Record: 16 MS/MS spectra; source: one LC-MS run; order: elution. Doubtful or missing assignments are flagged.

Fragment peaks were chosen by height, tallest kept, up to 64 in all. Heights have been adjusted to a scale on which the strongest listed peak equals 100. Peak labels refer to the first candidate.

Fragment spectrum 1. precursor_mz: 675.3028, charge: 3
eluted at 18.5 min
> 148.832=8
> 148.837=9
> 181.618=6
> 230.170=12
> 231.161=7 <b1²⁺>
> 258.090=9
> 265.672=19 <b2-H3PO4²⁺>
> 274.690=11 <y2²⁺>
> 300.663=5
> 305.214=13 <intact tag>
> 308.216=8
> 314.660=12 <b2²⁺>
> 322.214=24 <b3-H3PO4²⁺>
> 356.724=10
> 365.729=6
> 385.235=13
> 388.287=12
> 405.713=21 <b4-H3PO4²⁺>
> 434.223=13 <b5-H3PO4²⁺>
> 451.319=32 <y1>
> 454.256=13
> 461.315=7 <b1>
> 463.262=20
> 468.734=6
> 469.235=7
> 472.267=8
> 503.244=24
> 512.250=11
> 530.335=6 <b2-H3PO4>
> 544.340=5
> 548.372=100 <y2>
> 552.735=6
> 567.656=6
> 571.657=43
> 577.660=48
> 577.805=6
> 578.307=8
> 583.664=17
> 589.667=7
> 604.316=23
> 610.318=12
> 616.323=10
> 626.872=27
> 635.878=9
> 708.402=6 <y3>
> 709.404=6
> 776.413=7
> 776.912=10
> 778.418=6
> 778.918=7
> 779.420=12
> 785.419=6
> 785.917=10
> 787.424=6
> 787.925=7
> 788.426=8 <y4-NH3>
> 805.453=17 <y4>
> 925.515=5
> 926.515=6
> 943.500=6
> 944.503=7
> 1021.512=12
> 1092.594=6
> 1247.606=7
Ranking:
#1 [+304.2071]-RS[+79.9663]LS[+79.9663]GSS[+79.9663]PC[+57.0215]PK[+304.2071], 0.75
#2 [+304.2071]-RS[+79.9663]LS[+79.9663]GS[+79.9663]SPC[+57.0215]PK[+304.2071], 0.20

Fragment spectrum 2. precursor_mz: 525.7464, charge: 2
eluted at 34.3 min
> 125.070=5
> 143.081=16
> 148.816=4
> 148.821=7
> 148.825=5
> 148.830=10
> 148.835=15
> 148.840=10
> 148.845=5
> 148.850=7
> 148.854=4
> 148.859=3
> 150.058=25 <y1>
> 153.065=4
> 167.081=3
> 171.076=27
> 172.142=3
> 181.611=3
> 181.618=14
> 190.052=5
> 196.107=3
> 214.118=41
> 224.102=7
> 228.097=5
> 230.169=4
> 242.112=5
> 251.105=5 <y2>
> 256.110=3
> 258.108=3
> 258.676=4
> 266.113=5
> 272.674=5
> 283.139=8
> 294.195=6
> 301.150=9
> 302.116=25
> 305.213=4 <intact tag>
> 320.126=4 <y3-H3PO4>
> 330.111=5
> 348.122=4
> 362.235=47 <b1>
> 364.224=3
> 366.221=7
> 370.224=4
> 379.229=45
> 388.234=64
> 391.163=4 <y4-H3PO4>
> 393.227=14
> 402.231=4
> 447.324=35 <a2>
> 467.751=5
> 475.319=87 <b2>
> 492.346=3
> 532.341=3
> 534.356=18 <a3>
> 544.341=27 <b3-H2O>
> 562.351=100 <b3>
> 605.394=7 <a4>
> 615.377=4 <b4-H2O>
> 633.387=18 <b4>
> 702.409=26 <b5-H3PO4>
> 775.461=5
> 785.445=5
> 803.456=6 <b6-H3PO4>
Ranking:
#1 [+304.2071]-GLSAS[+79.9663]TM, 0.90

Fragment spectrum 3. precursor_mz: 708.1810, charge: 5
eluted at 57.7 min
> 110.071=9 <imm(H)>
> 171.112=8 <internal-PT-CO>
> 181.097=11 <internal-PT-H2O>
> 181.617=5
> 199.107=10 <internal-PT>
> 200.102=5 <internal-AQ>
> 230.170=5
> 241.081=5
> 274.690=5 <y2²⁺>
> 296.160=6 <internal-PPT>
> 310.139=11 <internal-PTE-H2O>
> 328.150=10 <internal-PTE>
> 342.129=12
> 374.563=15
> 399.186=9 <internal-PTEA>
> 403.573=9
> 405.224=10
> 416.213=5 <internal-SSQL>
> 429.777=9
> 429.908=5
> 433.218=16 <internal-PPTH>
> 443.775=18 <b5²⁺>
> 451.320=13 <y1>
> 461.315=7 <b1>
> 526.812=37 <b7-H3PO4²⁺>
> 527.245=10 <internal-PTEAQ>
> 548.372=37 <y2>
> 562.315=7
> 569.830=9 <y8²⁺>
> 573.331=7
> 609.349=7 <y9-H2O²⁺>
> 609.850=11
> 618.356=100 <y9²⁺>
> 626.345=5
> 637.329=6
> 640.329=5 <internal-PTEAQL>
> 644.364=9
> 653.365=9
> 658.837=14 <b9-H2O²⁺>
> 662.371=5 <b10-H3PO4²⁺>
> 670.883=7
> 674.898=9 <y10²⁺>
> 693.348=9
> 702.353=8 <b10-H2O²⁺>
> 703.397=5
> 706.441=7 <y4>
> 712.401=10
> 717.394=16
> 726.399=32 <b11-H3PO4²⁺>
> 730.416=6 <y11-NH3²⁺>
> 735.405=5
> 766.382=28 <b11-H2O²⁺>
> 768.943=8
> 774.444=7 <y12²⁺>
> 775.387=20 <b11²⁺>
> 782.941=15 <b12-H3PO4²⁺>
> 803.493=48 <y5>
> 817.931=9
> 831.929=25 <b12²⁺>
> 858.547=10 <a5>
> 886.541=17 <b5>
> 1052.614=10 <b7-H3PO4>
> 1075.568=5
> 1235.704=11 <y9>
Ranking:
#1 [+304.2071]-RPSQLPS[+79.9663]PSSQLPTEAQLPPTHPGTPK[+304.2071], 0.98

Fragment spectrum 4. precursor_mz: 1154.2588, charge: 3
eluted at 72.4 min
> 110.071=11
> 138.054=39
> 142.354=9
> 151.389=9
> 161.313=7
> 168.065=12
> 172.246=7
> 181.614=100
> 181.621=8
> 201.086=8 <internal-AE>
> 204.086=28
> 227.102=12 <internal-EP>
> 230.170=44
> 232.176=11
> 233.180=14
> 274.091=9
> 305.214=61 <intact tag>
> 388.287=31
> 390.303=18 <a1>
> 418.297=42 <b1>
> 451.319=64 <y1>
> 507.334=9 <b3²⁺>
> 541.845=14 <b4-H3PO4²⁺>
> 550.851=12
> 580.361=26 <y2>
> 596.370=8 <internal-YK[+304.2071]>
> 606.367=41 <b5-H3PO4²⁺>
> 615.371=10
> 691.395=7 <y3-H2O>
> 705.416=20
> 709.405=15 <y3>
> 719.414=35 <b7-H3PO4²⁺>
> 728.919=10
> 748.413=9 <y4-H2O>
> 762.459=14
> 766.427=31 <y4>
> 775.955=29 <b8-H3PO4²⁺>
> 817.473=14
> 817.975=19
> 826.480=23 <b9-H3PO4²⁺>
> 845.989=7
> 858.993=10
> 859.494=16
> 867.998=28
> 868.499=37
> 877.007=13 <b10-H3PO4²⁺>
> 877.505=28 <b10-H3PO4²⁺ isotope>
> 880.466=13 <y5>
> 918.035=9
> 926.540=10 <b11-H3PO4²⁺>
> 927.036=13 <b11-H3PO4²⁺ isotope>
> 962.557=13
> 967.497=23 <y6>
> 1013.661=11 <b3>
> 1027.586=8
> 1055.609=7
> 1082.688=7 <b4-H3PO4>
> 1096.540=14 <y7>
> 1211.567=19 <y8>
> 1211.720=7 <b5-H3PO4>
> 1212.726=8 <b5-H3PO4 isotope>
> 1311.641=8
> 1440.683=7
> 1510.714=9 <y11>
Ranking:
#1 [+304.2071]-LYK[+304.2071]S[+79.9663]EPELTTVAEVDESNGEEK[+304.2071] selected as M+1, 0.99

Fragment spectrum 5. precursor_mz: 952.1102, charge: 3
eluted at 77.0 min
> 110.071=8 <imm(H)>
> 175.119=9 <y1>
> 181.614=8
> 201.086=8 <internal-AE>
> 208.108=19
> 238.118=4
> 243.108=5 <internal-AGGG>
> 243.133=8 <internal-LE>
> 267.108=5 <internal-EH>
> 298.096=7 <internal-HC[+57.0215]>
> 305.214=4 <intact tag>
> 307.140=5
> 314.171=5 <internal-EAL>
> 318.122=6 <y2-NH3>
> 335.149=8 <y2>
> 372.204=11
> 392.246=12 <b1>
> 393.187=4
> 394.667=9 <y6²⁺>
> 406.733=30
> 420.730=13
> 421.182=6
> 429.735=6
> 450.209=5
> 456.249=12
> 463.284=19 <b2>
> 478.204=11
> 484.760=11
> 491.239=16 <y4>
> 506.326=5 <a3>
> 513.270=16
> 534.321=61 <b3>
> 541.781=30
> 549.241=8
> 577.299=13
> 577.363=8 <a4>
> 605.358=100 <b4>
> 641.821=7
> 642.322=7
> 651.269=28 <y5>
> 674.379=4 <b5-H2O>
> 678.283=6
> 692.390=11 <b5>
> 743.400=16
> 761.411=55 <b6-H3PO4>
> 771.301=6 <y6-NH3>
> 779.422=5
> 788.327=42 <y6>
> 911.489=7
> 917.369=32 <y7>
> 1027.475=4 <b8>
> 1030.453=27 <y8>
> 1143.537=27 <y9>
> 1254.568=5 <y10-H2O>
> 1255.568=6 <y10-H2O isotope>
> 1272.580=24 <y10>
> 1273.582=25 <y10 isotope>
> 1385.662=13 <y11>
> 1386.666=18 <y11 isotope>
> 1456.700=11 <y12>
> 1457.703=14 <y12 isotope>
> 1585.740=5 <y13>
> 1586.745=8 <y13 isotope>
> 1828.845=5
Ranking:
#1 [+304.2071]-SAAASS[+79.9663]PAGGGAEALELLEHC[+57.0215]GVC[+57.0215]R, 0.98

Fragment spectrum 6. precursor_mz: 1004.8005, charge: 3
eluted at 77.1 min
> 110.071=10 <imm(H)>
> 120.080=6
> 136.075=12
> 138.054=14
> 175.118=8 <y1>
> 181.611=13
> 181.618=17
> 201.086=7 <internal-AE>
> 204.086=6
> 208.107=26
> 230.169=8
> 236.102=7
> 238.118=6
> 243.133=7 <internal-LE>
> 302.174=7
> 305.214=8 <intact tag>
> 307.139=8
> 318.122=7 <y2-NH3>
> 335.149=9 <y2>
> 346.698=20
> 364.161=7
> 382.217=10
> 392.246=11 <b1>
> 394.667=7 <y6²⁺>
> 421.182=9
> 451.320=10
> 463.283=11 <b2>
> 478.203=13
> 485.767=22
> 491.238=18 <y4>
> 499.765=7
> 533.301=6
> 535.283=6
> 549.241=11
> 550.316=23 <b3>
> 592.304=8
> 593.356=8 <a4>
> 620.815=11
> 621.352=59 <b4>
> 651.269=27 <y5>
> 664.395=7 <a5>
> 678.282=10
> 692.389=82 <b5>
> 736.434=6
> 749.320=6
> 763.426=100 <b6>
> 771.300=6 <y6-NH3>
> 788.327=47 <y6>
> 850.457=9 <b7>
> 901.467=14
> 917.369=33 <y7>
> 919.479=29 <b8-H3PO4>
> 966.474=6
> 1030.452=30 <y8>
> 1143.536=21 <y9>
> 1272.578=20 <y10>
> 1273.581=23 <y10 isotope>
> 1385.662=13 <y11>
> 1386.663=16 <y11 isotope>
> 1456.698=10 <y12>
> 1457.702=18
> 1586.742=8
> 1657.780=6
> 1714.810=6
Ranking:
#1 [+304.2071]-SASAAASS[+79.9663]PAGGGAEALELLEHC[+57.0215]GVC[+57.0215]R, 0.99

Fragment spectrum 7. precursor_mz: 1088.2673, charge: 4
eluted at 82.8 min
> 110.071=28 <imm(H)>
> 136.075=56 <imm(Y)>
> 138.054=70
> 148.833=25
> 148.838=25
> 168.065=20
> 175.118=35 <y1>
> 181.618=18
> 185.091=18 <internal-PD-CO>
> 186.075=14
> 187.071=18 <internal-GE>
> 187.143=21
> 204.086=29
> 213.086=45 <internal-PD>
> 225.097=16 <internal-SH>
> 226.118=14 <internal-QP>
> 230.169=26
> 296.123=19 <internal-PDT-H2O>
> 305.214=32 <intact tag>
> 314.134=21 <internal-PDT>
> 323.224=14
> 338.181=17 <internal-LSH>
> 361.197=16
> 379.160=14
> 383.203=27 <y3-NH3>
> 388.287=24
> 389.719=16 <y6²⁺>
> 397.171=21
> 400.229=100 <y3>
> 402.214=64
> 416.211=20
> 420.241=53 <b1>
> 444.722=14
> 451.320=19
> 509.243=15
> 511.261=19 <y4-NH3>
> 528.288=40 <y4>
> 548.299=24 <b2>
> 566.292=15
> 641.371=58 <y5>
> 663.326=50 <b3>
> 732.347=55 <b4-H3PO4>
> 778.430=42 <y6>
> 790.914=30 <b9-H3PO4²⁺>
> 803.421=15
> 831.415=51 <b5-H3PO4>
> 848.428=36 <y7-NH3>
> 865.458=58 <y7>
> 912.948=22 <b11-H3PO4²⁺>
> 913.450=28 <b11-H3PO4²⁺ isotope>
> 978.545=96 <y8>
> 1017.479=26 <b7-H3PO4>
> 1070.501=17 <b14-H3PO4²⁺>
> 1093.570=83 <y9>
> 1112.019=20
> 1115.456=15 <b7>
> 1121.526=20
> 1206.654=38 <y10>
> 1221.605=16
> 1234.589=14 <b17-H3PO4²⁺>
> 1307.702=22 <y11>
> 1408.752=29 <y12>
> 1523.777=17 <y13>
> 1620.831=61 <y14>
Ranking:
#1 [+304.2071]-DQDS[+79.9663]VGEMK[+304.2071]DEGEETLNYPDTTIDLSHLQPQR selected as M+1, 0.99

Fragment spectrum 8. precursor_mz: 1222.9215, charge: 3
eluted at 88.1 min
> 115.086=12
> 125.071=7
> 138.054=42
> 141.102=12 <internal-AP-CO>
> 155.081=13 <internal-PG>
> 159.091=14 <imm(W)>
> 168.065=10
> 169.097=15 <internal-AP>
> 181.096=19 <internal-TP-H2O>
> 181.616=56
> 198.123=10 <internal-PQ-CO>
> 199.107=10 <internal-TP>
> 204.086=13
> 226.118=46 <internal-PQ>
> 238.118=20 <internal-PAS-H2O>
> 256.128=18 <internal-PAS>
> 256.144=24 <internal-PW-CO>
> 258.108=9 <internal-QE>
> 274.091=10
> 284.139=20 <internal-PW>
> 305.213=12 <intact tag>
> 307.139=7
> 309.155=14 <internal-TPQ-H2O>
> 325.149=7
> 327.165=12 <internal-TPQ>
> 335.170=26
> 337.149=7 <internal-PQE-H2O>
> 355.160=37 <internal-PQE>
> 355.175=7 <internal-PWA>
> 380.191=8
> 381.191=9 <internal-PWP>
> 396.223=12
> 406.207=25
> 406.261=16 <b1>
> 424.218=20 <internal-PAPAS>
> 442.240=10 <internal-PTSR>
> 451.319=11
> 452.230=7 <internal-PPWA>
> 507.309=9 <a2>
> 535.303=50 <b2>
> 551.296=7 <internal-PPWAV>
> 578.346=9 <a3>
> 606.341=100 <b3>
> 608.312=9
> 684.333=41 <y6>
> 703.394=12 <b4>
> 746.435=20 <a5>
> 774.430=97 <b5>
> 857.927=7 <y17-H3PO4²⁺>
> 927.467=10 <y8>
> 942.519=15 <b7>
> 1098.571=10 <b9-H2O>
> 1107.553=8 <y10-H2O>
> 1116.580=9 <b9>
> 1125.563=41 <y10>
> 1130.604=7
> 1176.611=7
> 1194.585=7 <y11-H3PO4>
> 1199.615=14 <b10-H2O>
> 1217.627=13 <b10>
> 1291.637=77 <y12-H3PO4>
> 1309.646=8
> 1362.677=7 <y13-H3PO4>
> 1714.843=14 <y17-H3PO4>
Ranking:
#1 [+304.2071]-TEAPAPASSTPQEPWPGPTAPS[+79.9663]PTSRPPWAVD, 0.90

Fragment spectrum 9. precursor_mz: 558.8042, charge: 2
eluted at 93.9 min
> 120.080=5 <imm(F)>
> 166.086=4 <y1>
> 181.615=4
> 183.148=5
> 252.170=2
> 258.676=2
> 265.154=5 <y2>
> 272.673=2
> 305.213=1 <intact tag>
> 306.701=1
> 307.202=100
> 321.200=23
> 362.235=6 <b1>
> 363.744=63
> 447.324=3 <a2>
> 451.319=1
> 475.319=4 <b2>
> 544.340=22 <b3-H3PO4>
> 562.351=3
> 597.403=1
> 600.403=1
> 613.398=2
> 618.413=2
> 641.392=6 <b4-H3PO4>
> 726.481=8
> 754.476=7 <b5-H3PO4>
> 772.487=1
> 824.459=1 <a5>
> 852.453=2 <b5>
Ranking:
#1 [+304.2071]-GIS[+79.9663]PIVF, 0.99

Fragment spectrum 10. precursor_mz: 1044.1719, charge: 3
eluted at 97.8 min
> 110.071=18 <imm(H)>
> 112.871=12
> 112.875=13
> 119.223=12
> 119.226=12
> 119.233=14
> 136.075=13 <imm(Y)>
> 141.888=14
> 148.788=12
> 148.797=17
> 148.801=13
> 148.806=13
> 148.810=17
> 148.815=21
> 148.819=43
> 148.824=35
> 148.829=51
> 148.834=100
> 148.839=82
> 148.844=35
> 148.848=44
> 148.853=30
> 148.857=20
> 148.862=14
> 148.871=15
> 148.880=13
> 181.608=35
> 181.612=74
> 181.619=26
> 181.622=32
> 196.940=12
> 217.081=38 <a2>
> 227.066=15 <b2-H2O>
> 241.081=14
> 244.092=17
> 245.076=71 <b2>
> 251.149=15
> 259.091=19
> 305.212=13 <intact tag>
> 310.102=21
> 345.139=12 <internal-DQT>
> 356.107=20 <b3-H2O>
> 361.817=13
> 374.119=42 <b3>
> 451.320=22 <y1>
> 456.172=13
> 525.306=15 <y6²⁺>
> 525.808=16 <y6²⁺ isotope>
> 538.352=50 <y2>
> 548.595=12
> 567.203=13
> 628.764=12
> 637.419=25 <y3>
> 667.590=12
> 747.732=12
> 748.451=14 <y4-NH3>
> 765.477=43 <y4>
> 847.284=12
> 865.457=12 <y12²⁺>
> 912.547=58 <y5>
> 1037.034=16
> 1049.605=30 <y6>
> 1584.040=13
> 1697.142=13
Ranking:
#1 DEEEDQTLVNLDTYTSDLHFQVSK[+304.2071], 0.90

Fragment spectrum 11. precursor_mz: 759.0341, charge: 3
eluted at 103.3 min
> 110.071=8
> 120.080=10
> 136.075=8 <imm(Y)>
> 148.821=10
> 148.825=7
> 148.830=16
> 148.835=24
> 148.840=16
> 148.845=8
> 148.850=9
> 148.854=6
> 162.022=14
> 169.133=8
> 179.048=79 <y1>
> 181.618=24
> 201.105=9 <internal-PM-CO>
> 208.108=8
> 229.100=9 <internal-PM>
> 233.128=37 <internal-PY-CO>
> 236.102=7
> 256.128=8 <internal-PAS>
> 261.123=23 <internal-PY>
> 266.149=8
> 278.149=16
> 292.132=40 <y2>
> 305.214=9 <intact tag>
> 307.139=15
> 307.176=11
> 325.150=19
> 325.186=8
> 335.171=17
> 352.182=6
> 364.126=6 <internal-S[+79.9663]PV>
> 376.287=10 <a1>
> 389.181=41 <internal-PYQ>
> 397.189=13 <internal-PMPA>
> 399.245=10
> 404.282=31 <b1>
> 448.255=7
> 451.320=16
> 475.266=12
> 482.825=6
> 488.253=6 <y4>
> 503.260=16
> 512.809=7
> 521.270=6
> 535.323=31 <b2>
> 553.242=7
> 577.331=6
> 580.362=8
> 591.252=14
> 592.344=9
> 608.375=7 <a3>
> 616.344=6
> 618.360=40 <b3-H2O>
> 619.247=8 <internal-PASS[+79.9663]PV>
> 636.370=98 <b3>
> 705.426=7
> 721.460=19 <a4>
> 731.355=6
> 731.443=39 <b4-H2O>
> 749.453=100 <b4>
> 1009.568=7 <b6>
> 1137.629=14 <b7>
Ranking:
#1 [+304.2071]-VMTIPYQPMPASS[+79.9663]PVIC[+57.0215], 0.80
#2 [+304.2071]-VMTIPYQPMPAS[+79.9663]SPVIC[+57.0215], 0.20

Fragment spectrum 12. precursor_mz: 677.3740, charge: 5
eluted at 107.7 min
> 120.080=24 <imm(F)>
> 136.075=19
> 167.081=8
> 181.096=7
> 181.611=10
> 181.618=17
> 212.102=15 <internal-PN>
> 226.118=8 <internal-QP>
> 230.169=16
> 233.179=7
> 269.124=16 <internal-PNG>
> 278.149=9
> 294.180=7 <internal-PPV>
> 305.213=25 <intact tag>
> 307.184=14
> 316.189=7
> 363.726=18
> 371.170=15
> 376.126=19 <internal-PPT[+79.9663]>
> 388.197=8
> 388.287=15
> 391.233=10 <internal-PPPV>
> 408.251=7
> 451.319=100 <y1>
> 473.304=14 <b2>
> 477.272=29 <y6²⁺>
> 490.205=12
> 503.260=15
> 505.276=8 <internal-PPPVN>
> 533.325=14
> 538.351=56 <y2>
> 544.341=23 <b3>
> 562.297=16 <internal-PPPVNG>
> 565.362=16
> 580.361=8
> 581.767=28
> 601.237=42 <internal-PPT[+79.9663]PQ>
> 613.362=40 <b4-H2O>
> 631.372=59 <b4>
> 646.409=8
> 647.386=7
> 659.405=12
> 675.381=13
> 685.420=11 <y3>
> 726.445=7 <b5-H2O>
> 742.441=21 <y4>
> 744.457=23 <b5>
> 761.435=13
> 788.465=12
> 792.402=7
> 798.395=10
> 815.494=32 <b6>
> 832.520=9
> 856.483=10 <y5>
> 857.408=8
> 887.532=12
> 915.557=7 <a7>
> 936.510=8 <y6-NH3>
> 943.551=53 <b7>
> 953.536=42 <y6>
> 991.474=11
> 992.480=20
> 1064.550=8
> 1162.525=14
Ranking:
#1 [+304.2071]-PAASLAQPPT[+79.9663]PQPPPVNGILVPNGFSK[+304.2071], 0.90

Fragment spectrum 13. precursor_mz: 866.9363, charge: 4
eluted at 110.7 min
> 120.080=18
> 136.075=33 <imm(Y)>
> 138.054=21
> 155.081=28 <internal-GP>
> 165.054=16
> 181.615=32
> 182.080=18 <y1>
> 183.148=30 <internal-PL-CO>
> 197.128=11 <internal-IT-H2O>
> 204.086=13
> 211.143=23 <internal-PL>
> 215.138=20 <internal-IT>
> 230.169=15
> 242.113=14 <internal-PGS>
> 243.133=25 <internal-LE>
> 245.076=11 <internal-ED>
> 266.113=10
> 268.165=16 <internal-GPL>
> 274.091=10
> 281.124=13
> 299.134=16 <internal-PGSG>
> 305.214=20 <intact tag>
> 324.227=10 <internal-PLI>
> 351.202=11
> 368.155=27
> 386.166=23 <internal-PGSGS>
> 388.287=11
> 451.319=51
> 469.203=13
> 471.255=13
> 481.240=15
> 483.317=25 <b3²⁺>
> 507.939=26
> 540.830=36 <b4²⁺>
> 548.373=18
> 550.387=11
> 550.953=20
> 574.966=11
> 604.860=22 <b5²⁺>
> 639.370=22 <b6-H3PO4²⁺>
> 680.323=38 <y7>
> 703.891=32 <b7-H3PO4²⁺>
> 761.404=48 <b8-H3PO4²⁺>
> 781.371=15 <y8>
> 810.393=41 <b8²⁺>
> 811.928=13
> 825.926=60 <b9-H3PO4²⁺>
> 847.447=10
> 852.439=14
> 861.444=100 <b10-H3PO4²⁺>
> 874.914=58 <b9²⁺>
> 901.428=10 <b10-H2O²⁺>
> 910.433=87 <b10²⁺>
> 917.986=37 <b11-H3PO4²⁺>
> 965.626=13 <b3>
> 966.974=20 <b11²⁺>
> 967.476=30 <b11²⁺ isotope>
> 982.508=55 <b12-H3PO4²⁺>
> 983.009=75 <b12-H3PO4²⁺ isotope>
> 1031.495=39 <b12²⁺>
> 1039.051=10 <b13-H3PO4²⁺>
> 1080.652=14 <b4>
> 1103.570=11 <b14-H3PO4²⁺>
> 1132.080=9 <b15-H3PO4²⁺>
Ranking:
#1 [+304.2071]-K[+304.2071]LDDQS[+79.9663]EDEALELEGPLITPGSGSIY, 0.99

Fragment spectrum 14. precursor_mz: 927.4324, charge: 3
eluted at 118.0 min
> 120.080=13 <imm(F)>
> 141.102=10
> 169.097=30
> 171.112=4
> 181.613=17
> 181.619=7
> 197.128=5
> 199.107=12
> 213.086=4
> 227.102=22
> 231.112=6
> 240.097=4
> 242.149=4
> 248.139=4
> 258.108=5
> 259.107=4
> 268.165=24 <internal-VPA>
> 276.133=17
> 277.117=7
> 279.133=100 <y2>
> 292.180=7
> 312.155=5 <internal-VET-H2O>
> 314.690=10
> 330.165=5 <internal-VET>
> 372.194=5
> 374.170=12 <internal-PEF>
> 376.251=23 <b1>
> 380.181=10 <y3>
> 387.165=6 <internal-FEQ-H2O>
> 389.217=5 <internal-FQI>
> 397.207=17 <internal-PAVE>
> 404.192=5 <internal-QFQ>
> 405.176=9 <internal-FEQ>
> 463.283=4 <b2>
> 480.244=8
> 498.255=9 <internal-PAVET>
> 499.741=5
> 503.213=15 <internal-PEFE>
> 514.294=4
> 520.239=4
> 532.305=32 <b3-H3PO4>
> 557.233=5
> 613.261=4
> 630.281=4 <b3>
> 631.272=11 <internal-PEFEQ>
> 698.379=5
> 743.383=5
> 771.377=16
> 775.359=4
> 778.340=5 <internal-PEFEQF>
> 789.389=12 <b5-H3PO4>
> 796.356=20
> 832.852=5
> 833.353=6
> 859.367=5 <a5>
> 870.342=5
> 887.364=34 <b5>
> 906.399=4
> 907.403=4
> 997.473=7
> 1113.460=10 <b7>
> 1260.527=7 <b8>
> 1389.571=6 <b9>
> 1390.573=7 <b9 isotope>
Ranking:
#1 [+304.2071]-ASS[+79.9663]PC[+57.0215]PEFEQFQIVPAVETPY, 0.90

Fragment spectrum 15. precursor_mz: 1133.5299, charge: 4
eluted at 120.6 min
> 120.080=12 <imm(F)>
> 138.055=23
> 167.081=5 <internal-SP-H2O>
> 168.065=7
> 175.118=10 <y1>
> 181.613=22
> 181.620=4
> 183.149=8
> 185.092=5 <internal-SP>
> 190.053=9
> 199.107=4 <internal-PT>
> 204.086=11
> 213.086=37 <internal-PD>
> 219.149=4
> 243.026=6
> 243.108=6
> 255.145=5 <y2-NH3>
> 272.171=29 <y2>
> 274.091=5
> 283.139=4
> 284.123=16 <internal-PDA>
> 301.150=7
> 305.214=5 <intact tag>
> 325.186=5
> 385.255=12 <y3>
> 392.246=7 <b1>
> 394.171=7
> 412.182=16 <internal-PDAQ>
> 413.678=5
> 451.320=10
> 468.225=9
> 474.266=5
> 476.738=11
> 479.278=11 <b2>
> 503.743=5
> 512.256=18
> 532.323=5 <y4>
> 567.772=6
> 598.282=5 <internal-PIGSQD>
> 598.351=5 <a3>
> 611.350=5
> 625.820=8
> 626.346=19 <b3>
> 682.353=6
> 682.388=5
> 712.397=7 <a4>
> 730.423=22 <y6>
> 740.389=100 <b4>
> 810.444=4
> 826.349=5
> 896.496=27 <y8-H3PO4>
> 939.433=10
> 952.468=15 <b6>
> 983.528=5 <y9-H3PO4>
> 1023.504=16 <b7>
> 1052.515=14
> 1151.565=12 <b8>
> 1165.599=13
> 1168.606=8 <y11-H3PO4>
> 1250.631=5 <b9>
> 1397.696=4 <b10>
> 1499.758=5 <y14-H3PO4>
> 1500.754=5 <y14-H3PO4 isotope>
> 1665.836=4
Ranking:
#1 [+304.2071]-SSFNPDAQVFVPIGSQDSSLSNSPS[+79.9663]PSFGQSPS[+79.9663]PTFIPR selected as M+1, 0.30
#2 [+304.2071]-SSFNPDAQVFVPIGSQDSSLSNS[+79.9663]PSPSFGQSPS[+79.9663]PTFIPR selected as M+1, 0.30
#3 [+304.2071]-SSFNPDAQVFVPIGSQDSSLS[+79.9663]NSPSPSFGQSPS[+79.9663]PTFIPR selected as M+1, 0.05
#4 [+304.2071]-SSFNPDAQVFVPIGSQDS[+79.9663]SLSNSPSPSFGQSPS[+79.9663]PTFIPR selected as M+1, 0.05

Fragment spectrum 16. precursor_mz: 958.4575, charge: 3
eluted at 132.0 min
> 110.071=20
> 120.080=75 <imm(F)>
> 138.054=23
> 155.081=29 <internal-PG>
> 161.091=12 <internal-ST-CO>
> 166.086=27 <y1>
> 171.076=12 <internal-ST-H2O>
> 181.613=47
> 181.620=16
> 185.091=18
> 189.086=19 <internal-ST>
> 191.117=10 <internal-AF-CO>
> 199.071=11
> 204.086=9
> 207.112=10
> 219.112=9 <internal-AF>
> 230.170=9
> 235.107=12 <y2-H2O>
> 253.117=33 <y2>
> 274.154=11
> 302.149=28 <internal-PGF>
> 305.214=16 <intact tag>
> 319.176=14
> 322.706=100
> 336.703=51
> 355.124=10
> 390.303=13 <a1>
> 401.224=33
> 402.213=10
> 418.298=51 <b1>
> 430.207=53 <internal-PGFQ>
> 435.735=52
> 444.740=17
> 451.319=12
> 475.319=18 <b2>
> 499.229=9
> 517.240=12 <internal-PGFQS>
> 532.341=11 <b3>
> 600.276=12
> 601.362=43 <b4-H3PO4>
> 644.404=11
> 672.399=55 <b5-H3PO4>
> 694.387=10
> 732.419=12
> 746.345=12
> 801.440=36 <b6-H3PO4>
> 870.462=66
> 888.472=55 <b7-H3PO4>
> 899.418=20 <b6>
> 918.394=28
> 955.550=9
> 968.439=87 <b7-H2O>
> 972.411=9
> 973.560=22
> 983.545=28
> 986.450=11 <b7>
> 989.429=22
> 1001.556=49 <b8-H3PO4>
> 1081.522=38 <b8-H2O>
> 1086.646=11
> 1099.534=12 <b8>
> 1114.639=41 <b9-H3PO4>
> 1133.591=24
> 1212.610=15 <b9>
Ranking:
#1 [+304.2071]-LGGS[+79.9663]AESLIPGFQSTQGDAFATTSF, 0.90

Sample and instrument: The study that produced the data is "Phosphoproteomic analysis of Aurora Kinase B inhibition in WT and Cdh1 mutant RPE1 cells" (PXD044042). Taxonomy: Homo sapiens. Conditions of this sample: strain: RPE1; material: cells; tmt mix: wild type and Cdh1 mutant, barasertib and untreated. Digestion was done with trypsin. Recorded with HCD fragmentation (instrument: Orbitrap Eclipse).